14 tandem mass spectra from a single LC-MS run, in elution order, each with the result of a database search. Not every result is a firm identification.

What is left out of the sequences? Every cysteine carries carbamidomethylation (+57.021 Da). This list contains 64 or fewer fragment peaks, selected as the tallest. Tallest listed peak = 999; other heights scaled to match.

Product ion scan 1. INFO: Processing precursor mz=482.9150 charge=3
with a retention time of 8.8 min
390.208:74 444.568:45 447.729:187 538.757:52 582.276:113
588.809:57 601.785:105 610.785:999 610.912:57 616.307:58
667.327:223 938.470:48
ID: LLGSGTASGRGEEGR
Reliability: fairly confident, 90%
Modifications: none; Explained intensity: 74%; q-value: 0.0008; Precursor neutral mass: 1445.723 Da
What each peak is:
390.208:74(none) 444.568:45(none) 447.729:187(none) 538.757:52(y11^2) 582.276:113(y12^2)
588.809:57(none) 601.785:105(y13-18^2) 610.785:999(y13^2) 610.912:57(none) 616.307:58(none)
667.327:223(y14^2) 938.470:48(none)

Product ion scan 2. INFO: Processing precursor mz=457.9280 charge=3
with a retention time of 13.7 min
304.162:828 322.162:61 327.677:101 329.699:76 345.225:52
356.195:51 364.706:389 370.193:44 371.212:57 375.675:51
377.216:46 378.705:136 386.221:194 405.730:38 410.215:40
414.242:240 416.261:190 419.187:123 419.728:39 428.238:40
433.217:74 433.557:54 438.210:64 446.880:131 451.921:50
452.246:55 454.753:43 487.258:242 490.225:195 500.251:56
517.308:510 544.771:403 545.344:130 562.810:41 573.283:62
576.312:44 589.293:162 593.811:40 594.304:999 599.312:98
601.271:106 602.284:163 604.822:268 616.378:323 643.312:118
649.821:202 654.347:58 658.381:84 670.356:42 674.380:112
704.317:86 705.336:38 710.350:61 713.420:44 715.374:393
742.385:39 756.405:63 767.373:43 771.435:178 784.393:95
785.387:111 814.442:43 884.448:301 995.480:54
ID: DRKNEIVTGIAR
Reliability: fairly confident, 90%
Modifications: none; Explained intensity: 18%; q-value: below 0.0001; Precursor neutral mass: 1370.762 Da
What each peak is:
304.162:828(none) 322.162:61(b5^2) 327.677:101(none) 329.699:76(none) 345.225:52(none)
356.195:51(none) 364.706:389(none) 370.193:44(b6-17^2) 371.212:57(none) 375.675:51(none)
377.216:46(none) 378.705:136(b6^2) 386.221:194(none) 405.730:38(none) 410.215:40(none)
414.242:240(none) 416.261:190(y4) 419.187:123(none) 419.728:39(b7-17^2) 428.238:40(b7^2)
433.217:74(none) 433.557:54(none) 438.210:64(none) 446.880:131(none) 451.921:50(prec-18^3)
452.246:55(prec-17^3) 454.753:43(none) 487.258:242(none) 490.225:195(none) 500.251:56(none)
517.308:510(y5) 544.771:403(none) 545.344:130(none) 562.810:41(none) 573.283:62(none)
576.312:44(none) 589.293:162(none) 593.811:40(none) 594.304:999(none) 599.312:98(none)
601.271:106(none) 602.284:163(none) 604.822:268(none) 616.378:323(y6) 643.312:118(b5)
649.821:202(none) 654.347:58(none) 658.381:84(none) 670.356:42(none) 674.380:112(none)
704.317:86(none) 705.336:38(none) 710.350:61(none) 713.420:44(none) 715.374:393(none)
742.385:39(none) 756.405:63(b6) 767.373:43(none) 771.435:178(none) 784.393:95(none)
785.387:111(none) 814.442:43(none) 884.448:301(none) 995.480:54(none)
Further peaks fit a co-eluting peptide: GQVNRIDVADER (3+), giving 304.162: y2, 419.187: y3, 490.225: y4, 589.293: y5, 704.317: y6

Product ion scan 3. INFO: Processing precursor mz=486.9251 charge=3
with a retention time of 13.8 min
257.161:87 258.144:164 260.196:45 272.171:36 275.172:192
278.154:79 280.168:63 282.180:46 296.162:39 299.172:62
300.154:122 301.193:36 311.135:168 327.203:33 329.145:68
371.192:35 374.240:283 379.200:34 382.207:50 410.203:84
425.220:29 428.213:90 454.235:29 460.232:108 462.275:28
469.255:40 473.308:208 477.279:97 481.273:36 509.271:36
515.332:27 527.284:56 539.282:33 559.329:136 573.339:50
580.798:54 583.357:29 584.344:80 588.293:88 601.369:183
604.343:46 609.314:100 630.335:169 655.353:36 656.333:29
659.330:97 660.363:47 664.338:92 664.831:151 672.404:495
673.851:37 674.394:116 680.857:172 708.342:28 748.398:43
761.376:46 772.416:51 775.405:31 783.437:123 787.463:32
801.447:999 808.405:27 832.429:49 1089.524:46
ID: LQKEQGDTPALMK
Reliability: fairly confident, 90%
Modifications: none; Explained intensity: 14%; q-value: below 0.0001; Precursor neutral mass: 1457.753 Da
What each peak is:
257.161:87(none) 258.144:164(none) 260.196:45(none) 272.171:36(none) 275.172:192(none)
278.154:79(y2) 280.168:63(y5^2) 282.180:46(none) 296.162:39(none) 299.172:62(none)
300.154:122(none) 301.193:36(none) 311.135:168(none) 327.203:33(none) 329.145:68(none)
371.192:35(none) 374.240:283(none) 379.200:34(y7-18^2) 382.207:50(none) 410.203:84(none)
425.220:29(none) 428.213:90(none) 454.235:29(none) 460.232:108(none) 462.275:28(y4)
469.255:40(none) 473.308:208(none) 477.279:97(none) 481.273:36(b4-18) 509.271:36(none)
515.332:27(none) 527.284:56(none) 539.282:33(none) 559.329:136(y5) 573.339:50(none)
580.798:54(none) 583.357:29(none) 584.344:80(none) 588.293:88(none) 601.369:183(none)
604.343:46(none) 609.314:100(y11^2) 630.335:169(none) 655.353:36(none) 656.333:29(none)
659.330:97(none) 660.363:47(none) 664.338:92(y12-18^2) 664.831:151(y12-17^2) 672.404:495(none)
673.851:37(none) 674.394:116(none) 680.857:172(none) 708.342:28(none) 748.398:43(none)
761.376:46(none) 772.416:51(none) 775.405:31(y7) 783.437:123(none) 787.463:32(none)
801.447:999(none) 808.405:27(none) 832.429:49(y8) 1089.524:46(y10)
Further peaks fit a co-eluting peptide: GIEAQVVQK (2+), giving 275.172: y2, 300.154: b3, 371.192: b4, 374.240: y3, 473.308: y4, 601.369: y5, 672.404: y6, 801.447: y7

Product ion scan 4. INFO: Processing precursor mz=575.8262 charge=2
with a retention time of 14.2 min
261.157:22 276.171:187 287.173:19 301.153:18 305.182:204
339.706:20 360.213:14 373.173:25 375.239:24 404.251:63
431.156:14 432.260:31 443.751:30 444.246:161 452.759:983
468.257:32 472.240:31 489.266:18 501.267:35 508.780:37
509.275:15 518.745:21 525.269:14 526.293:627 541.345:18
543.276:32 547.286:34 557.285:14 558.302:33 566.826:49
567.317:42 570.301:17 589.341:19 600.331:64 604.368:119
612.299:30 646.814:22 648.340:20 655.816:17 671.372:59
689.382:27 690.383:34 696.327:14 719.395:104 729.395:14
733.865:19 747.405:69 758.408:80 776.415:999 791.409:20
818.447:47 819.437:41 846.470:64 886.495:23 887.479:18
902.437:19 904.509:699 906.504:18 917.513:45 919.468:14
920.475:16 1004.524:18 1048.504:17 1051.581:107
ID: VFKGDSLVASK
Reliability: confident, 99%
Modifications: none; Explained intensity: 84%; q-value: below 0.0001; Precursor neutral mass: 1149.638 Da
What each peak is:
261.157:22(none) 276.171:187(FK internal) 287.173:19(y3-18) 301.153:18(KGD internal) 305.182:204(y3)
339.706:20(none) 360.213:14(none) 373.173:25(GDSL internal) 375.239:24(b3) 404.251:63(y4)
431.156:14(none) 432.260:31(b4) 443.751:30(y9-18^2) 444.246:161(y9-17^2) 452.759:983(y9^2)
468.257:32(none) 472.240:31(none) 489.266:18(none) 501.267:35(none) 508.780:37(none)
509.275:15(none) 518.745:21(none) 525.269:14(none) 526.293:627(y10^2) 541.345:18(none)
543.276:32(none) 547.286:34(b5) 557.285:14(none) 558.302:33(none) 566.826:49(prec-18^2)
567.317:42(prec-17^2) 570.301:17(none) 589.341:19(none) 600.331:64(none) 604.368:119(y6)
612.299:30(none) 646.814:22(none) 648.340:20(none) 655.816:17(none) 671.372:59(none)
689.382:27(none) 690.383:34(none) 696.327:14(none) 719.395:104(y7) 729.395:14(b7-18)
733.865:19(none) 747.405:69(b7) 758.408:80(y8-18) 776.415:999(y8) 791.409:20(none)
818.447:47(none) 819.437:41(none) 846.470:64(b8) 886.495:23(y9-18) 887.479:18(y9-17)
902.437:19(none) 904.509:699(y9) 906.504:18(none) 917.513:45(b9) 919.468:14(none)
920.475:16(none) 1004.524:18(none) 1048.504:17(none) 1051.581:107(y10)

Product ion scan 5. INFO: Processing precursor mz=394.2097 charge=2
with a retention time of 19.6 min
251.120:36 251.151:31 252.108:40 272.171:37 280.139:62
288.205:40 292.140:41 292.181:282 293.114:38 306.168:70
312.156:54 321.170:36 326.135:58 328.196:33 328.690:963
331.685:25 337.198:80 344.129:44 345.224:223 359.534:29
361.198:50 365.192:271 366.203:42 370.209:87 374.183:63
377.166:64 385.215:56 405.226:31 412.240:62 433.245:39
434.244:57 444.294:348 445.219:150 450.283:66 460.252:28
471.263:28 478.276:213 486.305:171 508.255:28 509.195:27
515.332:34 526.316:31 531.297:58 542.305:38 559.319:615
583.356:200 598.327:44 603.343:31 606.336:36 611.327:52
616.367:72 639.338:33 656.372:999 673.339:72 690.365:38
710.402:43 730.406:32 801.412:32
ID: MPDVLGR
Reliability: fairly confident, 95%
Modifications: none; Explained intensity: 50%; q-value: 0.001; Precursor neutral mass: 786.405 Da
What each peak is:
251.120:36(none) 251.151:31(none) 252.108:40(none) 272.171:37(none) 280.139:62(none)
288.205:40(none) 292.140:41(none) 292.181:282(none) 293.114:38(none) 306.168:70(none)
312.156:54(PDV internal) 321.170:36(none) 326.135:58(none) 328.196:33(y3-17) 328.690:963(y6^2)
331.685:25(none) 337.198:80(none) 344.129:44(b3) 345.224:223(y3) 359.534:29(none)
361.198:50(none) 365.192:271(none) 366.203:42(none) 370.209:87(none) 374.183:63(none)
377.166:64(none) 385.215:56(none) 405.226:31(none) 412.240:62(none) 433.245:39(none)
434.244:57(none) 444.294:348(y4) 445.219:150(none) 450.283:66(none) 460.252:28(none)
471.263:28(none) 478.276:213(none) 486.305:171(none) 508.255:28(none) 509.195:27(none)
515.332:34(none) 526.316:31(none) 531.297:58(none) 542.305:38(none) 559.319:615(y5)
583.356:200(none) 598.327:44(none) 603.343:31(none) 606.336:36(none) 611.327:52(none)
616.367:72(none) 639.338:33(none) 656.372:999(y6) 673.339:72(none) 690.365:38(none)
710.402:43(none) 730.406:32(none) 801.412:32(none)

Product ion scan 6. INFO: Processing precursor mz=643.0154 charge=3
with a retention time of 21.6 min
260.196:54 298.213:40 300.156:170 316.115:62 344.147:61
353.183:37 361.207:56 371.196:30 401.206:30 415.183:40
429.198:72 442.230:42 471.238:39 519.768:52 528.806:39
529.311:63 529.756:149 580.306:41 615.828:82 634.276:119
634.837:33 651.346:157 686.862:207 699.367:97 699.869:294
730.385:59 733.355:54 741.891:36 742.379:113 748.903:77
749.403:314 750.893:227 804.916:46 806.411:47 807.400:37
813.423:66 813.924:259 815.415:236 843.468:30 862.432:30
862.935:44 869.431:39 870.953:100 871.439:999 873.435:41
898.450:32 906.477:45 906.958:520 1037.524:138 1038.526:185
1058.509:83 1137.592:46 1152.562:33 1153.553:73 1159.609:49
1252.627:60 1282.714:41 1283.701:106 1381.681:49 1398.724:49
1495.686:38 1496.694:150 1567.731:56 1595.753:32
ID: LALEQAAASAAQQREELK
Reliability: fairly confident, 90%
Modifications: none; Explained intensity: 19%; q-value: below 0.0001; Precursor neutral mass: 1926.024 Da
What each peak is:
260.196:54(y2) 298.213:40(b3) 300.156:170(none) 316.115:62(none) 344.147:61(none)
353.183:37(none) 361.207:56(none) 371.196:30(none) 401.206:30(none) 415.183:40(none)
429.198:72(none) 442.230:42(none) 471.238:39(none) 519.768:52(none) 528.806:39(none)
529.311:63(none) 529.756:149(none) 580.306:41(y10^2) 615.828:82(y11^2) 634.276:119(none)
634.837:33(none) 651.346:157(y12^2) 686.862:207(y13^2) 699.367:97(none) 699.869:294(none)
730.385:59(none) 733.355:54(none) 741.891:36(y14-18^2) 742.379:113(y14-17^2) 748.903:77(none)
749.403:314(none) 750.893:227(y14^2) 804.916:46(none) 806.411:47(y15-18^2) 807.400:37(none)
813.423:66(none) 813.924:259(none) 815.415:236(y15^2) 843.468:30(none) 862.432:30(none)
862.935:44(none) 869.431:39(none) 870.953:100(none) 871.439:999(none) 873.435:41(none)
898.450:32(none) 906.477:45(none) 906.958:520(none) 1037.524:138(none) 1038.526:185(none)
1058.509:83(none) 1137.592:46(none) 1152.562:33(none) 1153.553:73(none) 1159.609:49(y10)
1252.627:60(none) 1282.714:41(none) 1283.701:106(none) 1381.681:49(none) 1398.724:49(none)
1495.686:38(none) 1496.694:150(none) 1567.731:56(none) 1595.753:32(none)

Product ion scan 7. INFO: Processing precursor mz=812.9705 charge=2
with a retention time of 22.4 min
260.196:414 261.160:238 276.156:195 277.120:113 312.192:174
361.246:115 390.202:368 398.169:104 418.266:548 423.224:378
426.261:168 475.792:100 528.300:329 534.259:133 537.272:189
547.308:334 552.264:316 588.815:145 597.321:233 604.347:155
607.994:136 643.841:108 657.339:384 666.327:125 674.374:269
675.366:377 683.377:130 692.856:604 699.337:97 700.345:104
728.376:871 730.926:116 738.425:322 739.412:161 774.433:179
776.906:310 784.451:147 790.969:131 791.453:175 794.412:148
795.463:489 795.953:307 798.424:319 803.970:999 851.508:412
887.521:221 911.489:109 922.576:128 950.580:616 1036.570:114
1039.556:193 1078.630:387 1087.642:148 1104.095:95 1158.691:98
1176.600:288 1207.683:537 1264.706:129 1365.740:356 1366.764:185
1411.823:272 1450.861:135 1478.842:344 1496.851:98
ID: GRGPVATVLVQEGTLK
Reliability: confident, 99%
Modifications: none; Explained intensity: 47%; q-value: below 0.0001; Precursor neutral mass: 1623.926 Da
What each peak is:
260.196:414(y2) 261.160:238(none) 276.156:195(none) 277.120:113(none) 312.192:174(none)
361.246:115(y3) 390.202:368(none) 398.169:104(none) 418.266:548(y4) 423.224:378(none)
426.261:168(b9^2) 475.792:100(b10^2) 528.300:329(none) 534.259:133(none) 537.272:189(none)
547.308:334(y5) 552.264:316(none) 588.815:145(none) 597.321:233(none) 604.347:155(b12^2)
607.994:136(none) 643.841:108(none) 657.339:384(none) 666.327:125(none) 674.374:269(b14-18^2)
675.366:377(y6) 683.377:130(b14^2) 692.856:604(none) 699.337:97(none) 700.345:104(none)
728.376:871(none) 730.926:116(b15-18^2) 738.425:322(b8) 739.412:161(none) 774.433:179(y7)
776.906:310(none) 784.451:147(y15^2) 790.969:131(none) 791.453:175(none) 794.412:148(none)
795.463:489(none) 795.953:307(none) 798.424:319(none) 803.970:999(prec-18^2) 851.508:412(b9)
887.521:221(y8) 911.489:109(none) 922.576:128(none) 950.580:616(b10) 1036.570:114(none)
1039.556:193(none) 1078.630:387(b11) 1087.642:148(y10) 1104.095:95(none) 1158.691:98(y11)
1176.600:288(none) 1207.683:537(b12) 1264.706:129(b13) 1365.740:356(b14) 1366.764:185(none)
1411.823:272(y14) 1450.861:135(none) 1478.842:344(b15) 1496.851:98(none)

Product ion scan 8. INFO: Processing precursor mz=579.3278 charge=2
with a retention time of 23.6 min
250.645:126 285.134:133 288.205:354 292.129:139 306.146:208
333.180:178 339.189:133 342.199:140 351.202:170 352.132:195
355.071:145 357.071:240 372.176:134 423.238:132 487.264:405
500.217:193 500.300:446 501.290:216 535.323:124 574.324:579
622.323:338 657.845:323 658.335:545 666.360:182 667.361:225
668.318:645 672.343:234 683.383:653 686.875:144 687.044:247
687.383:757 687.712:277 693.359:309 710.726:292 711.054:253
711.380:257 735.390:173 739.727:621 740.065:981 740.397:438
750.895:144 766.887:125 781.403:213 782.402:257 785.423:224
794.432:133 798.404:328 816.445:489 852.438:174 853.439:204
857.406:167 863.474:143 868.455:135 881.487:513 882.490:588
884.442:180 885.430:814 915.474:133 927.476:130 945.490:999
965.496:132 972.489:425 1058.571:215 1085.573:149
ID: VLEELGAIEGK
Reliability: fairly confident, 90%
Modifications: none; Explained intensity: 14%; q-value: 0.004; Precursor neutral mass: 1156.641 Da
What each peak is:
250.645:126(none) 285.134:133(none) 288.205:354(none) 292.129:139(none) 306.146:208(none)
333.180:178(y3) 339.189:133(none) 342.199:140(b3) 351.202:170(none) 352.132:195(none)
355.071:145(none) 357.071:240(none) 372.176:134(none) 423.238:132(none) 487.264:405(none)
500.217:193(none) 500.300:446(none) 501.290:216(none) 535.323:124(none) 574.324:579(y6)
622.323:338(none) 657.845:323(none) 658.335:545(none) 666.360:182(none) 667.361:225(none)
668.318:645(none) 672.343:234(none) 683.383:653(none) 686.875:144(none) 687.044:247(none)
687.383:757(none) 687.712:277(none) 693.359:309(none) 710.726:292(none) 711.054:253(none)
711.380:257(none) 735.390:173(none) 739.727:621(none) 740.065:981(none) 740.397:438(none)
750.895:144(none) 766.887:125(none) 781.403:213(none) 782.402:257(none) 785.423:224(none)
794.432:133(none) 798.404:328(none) 816.445:489(y8) 852.438:174(none) 853.439:204(none)
857.406:167(none) 863.474:143(none) 868.455:135(none) 881.487:513(none) 882.490:588(none)
884.442:180(none) 885.430:814(none) 915.474:133(none) 927.476:130(y9-18) 945.490:999(y9)
965.496:132(none) 972.489:425(none) 1058.571:215(y10) 1085.573:149(none)
Further peaks fit a co-eluting peptide: HSGAFPALAPTPVPGASR (3+), giving 487.264: y5, 668.318: b7, 683.383: y7, 781.403: b8, 852.438: b9, 881.487: y9

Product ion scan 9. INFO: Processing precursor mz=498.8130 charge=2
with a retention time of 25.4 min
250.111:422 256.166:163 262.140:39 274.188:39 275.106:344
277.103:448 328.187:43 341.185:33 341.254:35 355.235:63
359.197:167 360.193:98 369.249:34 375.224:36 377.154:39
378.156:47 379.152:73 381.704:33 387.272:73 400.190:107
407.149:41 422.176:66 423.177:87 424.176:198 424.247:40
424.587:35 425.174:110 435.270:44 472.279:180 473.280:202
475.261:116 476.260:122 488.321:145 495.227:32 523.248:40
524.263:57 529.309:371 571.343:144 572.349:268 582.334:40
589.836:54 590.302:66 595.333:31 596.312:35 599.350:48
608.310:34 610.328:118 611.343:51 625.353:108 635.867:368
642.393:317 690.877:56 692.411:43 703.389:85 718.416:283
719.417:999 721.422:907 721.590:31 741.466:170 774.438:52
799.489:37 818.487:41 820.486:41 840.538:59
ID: GVVVLGISPR
Reliability: confident, 99%
Modifications: none; Explained intensity: 17%; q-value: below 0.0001; Precursor neutral mass: 995.611 Da
What each peak is:
250.111:422(none) 256.166:163(b3) 262.140:39(none) 274.188:39(none) 275.106:344(none)
277.103:448(none) 328.187:43(none) 341.185:33(none) 341.254:35(none) 355.235:63(b4)
359.197:167(y3) 360.193:98(none) 369.249:34(none) 375.224:36(none) 377.154:39(none)
378.156:47(none) 379.152:73(none) 381.704:33(none) 387.272:73(none) 400.190:107(none)
407.149:41(none) 422.176:66(none) 423.177:87(none) 424.176:198(none) 424.247:40(none)
424.587:35(none) 425.174:110(none) 435.270:44(none) 472.279:180(y4) 473.280:202(none)
475.261:116(none) 476.260:122(none) 488.321:145(none) 495.227:32(none) 523.248:40(none)
524.263:57(none) 529.309:371(y5) 571.343:144(none) 572.349:268(none) 582.334:40(none)
589.836:54(none) 590.302:66(none) 595.333:31(none) 596.312:35(none) 599.350:48(none)
608.310:34(none) 610.328:118(none) 611.343:51(none) 625.353:108(none) 635.867:368(none)
642.393:317(y6) 690.877:56(none) 692.411:43(none) 703.389:85(none) 718.416:283(none)
719.417:999(none) 721.422:907(none) 721.590:31(none) 741.466:170(y7) 774.438:52(none)
799.489:37(none) 818.487:41(none) 820.486:41(none) 840.538:59(y8)

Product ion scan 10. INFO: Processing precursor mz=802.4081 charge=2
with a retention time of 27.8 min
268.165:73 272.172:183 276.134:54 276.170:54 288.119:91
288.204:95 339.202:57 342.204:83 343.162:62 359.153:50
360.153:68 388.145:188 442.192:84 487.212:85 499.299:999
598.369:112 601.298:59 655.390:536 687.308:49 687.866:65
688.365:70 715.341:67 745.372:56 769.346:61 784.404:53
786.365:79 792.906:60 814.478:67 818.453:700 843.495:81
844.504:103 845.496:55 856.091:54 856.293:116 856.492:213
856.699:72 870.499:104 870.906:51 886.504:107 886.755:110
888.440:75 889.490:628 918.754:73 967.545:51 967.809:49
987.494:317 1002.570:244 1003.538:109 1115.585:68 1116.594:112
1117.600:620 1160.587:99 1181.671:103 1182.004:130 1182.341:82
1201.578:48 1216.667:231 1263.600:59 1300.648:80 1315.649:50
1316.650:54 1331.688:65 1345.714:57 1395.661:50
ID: GSNEVDLAYGVPGLGR
Reliability: confident, 99%
Modifications: none; Explained intensity: 53%; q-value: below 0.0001; Precursor neutral mass: 1602.802 Da
What each peak is:
268.165:73(PGL internal) 272.172:183(none) 276.134:54(none) 276.170:54(none) 288.119:91(none)
288.204:95(none) 339.202:57(none) 342.204:83(none) 343.162:62(NEV internal) 359.153:50(none)
360.153:68(a4) 388.145:188(b4) 442.192:84(none) 487.212:85(b5) 499.299:999(y5)
598.369:112(y6) 601.298:59(none) 655.390:536(y7) 687.308:49(none) 687.866:65(none)
688.365:70(none) 715.341:67(none) 745.372:56(none) 769.346:61(none) 784.404:53(none)
786.365:79(b8) 792.906:60(none) 814.478:67(none) 818.453:700(y8) 843.495:81(none)
844.504:103(none) 845.496:55(none) 856.091:54(none) 856.293:116(none) 856.492:213(none)
856.699:72(none) 870.499:104(none) 870.906:51(none) 886.504:107(none) 886.755:110(none)
888.440:75(none) 889.490:628(y9) 918.754:73(none) 967.545:51(none) 967.809:49(none)
987.494:317(none) 1002.570:244(y10) 1003.538:109(none) 1115.585:68(none) 1116.594:112(none)
1117.600:620(y11) 1160.587:99(none) 1181.671:103(none) 1182.004:130(none) 1182.341:82(none)
1201.578:48(none) 1216.667:231(y12) 1263.600:59(none) 1300.648:80(none) 1315.649:50(none)
1316.650:54(none) 1331.688:65(none) 1345.714:57(y13) 1395.661:50(none)

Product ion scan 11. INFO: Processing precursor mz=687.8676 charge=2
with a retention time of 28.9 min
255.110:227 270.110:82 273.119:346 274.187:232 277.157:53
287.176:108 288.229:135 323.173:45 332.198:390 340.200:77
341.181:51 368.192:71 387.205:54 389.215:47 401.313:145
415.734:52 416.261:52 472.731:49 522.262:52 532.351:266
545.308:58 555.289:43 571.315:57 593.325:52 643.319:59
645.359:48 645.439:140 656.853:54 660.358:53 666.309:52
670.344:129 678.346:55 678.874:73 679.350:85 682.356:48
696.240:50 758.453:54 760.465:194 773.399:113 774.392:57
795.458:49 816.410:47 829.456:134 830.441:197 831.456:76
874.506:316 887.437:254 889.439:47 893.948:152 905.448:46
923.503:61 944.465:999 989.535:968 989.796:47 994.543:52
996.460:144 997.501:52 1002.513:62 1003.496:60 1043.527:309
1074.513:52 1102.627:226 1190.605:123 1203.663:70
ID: ALFVGGGPMEGALR
Reliability: fairly confident, 90%
Modifications: none; Explained intensity: 30%; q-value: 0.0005; Precursor neutral mass: 1373.721 Da
What each peak is:
255.110:227(none) 270.110:82(none) 273.119:346(none) 274.187:232(none) 277.157:53(none)
287.176:108(none) 288.229:135(none) 323.173:45(none) 332.198:390(b3) 340.200:77(none)
341.181:51(none) 368.192:71(none) 387.205:54(y7^2) 389.215:47(none) 401.313:145(none)
415.734:52(none) 416.261:52(y4) 472.731:49(y10^2) 522.262:52(y11^2) 532.351:266(none)
545.308:58(b6) 555.289:43(none) 571.315:57(none) 593.325:52(none) 643.319:59(none)
645.359:48(none) 645.439:140(none) 656.853:54(none) 660.358:53(none) 666.309:52(none)
670.344:129(none) 678.346:55(none) 678.874:73(none) 679.350:85(prec-17^2) 682.356:48(none)
696.240:50(none) 758.453:54(none) 760.465:194(none) 773.399:113(y7) 774.392:57(none)
795.458:49(none) 816.410:47(none) 829.456:134(none) 830.441:197(none) 831.456:76(none)
874.506:316(none) 887.437:254(y9) 889.439:47(none) 893.948:152(none) 905.448:46(none)
923.503:61(none) 944.465:999(y10) 989.535:968(none) 989.796:47(none) 994.543:52(none)
996.460:144(none) 997.501:52(none) 1002.513:62(none) 1003.496:60(none) 1043.527:309(y11)
1074.513:52(none) 1102.627:226(none) 1190.605:123(y12) 1203.663:70(none)

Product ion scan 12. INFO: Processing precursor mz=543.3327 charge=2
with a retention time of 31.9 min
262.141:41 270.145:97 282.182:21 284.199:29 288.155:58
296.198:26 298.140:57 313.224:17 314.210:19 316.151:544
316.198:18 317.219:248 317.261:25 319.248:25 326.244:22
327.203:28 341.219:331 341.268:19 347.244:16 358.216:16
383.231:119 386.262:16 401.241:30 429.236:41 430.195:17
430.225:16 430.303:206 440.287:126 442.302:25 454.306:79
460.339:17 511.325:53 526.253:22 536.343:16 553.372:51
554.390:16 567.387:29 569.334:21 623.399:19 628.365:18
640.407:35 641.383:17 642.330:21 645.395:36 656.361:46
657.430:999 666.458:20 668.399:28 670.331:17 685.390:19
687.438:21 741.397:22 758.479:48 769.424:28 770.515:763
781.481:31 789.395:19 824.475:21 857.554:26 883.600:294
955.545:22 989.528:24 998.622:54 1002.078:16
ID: SDLINILVAK
Reliability: confident, 99%
Modifications: none; Explained intensity: 75%; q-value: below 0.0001; Precursor neutral mass: 1084.651 Da
What each peak is:
262.141:41(none) 270.145:97(none) 282.182:21(none) 284.199:29(LVA internal) 288.155:58(a3)
296.198:26(none) 298.140:57(b3-18) 313.224:17(none) 314.210:19(none) 316.151:544(b3)
316.198:18(none) 317.219:248(y3) 317.261:25(none) 319.248:25(none) 326.244:22(ILV internal)
327.203:28(none) 341.219:331(LIN internal) 341.268:19(none) 347.244:16(none) 358.216:16(none)
383.231:119(none) 386.262:16(none) 401.241:30(a4) 429.236:41(b4) 430.195:17(none)
430.225:16(none) 430.303:206(y4) 440.287:126(none) 442.302:25(y8^2) 454.306:79(LINI internal)
460.339:17(none) 511.325:53(none) 526.253:22(b5-17) 536.343:16(none) 553.372:51(none)
554.390:16(none) 567.387:29(none) 569.334:21(none) 623.399:19(none) 628.365:18(a6)
640.407:35(y6-17) 641.383:17(none) 642.330:21(none) 645.395:36(none) 656.361:46(b6)
657.430:999(y6) 666.458:20(none) 668.399:28(none) 670.331:17(none) 685.390:19(none)
687.438:21(none) 741.397:22(none) 758.479:48(none) 769.424:28(none) 770.515:763(y7)
781.481:31(none) 789.395:19(none) 824.475:21(none) 857.554:26(none) 883.600:294(y8)
955.545:22(none) 989.528:24(none) 998.622:54(y9) 1002.078:16(none)
Further peaks fit a co-eluting peptide: LNVLTNILGK (2+), giving 327.203: b3, 440.287: b4, 645.395: y6, 758.479: y7

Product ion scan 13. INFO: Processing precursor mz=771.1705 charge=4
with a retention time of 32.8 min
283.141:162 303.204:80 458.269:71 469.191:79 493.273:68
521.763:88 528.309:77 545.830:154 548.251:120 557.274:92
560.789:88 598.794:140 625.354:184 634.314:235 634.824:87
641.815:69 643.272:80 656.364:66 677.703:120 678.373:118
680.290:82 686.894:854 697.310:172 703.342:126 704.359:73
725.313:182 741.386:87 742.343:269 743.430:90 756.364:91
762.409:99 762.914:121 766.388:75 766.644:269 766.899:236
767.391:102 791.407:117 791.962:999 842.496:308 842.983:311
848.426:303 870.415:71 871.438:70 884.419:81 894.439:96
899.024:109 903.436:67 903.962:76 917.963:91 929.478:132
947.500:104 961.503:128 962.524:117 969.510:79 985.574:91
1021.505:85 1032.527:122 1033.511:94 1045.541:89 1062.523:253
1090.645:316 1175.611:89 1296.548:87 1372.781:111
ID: QLEDLESNLATALTPLPGQPGAAGILAHKR
Reliability: tentative, 60%
Precursor neutral mass: 3080.653 Da
What each peak is:
283.141:162(PGQ internal) 303.204:80(none) 458.269:71(y14^3) 469.191:79(b4-17) 493.273:68(PLPGQ internal)
521.763:88(none) 528.309:77(y16^3) 545.830:154(y11^2) 548.251:120(none) 557.274:92(none)
560.789:88(none) 598.794:140(none) 625.354:184(none) 634.314:235(none) 634.824:87(none)
641.815:69(none) 643.272:80(none) 656.364:66(none) 677.703:120(none) 678.373:118(y14-17^2)
680.290:82(none) 686.894:854(y14^2) 697.310:172(none) 703.342:126(none) 704.359:73(none)
725.313:182(none) 741.386:87(none) 742.343:269(none) 743.430:90(y15^2) 756.364:91(none)
762.409:99(none) 762.914:121(none) 766.388:75(none) 766.644:269(none) 766.899:236(none)
767.391:102(none) 791.407:117(none) 791.962:999(y16^2) 842.496:308(y17^2) 842.983:311(none)
848.426:303(none) 870.415:71(none) 871.438:70(none) 884.419:81(none) 894.439:96(none)
899.024:109(y18^2) 903.436:67(none) 903.962:76(none) 917.963:91(none) 929.478:132(none)
947.500:104(y28^3) 961.503:128(none) 962.524:117(none) 969.510:79(none) 985.574:91(none)
1021.505:85(none) 1032.527:122(none) 1033.511:94(none) 1045.541:89(none) 1062.523:253(none)
1090.645:316(y11) 1175.611:89(none) 1296.548:87(none) 1372.781:111(y14)

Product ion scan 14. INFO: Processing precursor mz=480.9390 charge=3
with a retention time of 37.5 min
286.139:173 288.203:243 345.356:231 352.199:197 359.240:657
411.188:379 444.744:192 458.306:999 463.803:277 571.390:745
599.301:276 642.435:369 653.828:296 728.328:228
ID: ELADVAEAALVALR
Reliability: fairly confident, 90%
Modifications: none; Explained intensity: 73%; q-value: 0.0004; Precursor neutral mass: 1439.795 Da
What each peak is:
286.139:173(ADV internal) 288.203:243(y2) 345.356:231(none) 352.199:197(none) 359.240:657(y3)
411.188:379(b4-18) 444.744:192(none) 458.306:999(y4) 463.803:277(none) 571.390:745(y5)
599.301:276(b6) 642.435:369(y6) 653.828:296(none) 728.328:228(none)

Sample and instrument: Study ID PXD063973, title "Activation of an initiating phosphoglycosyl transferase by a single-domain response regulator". The sample derives from Myxococcus xanthus DK 1622. The sample: strain: DK1622 background; material: cells. The sample was digested using trypsin. Fragmentation: HCD; instrument: Orbitrap Exploris 480.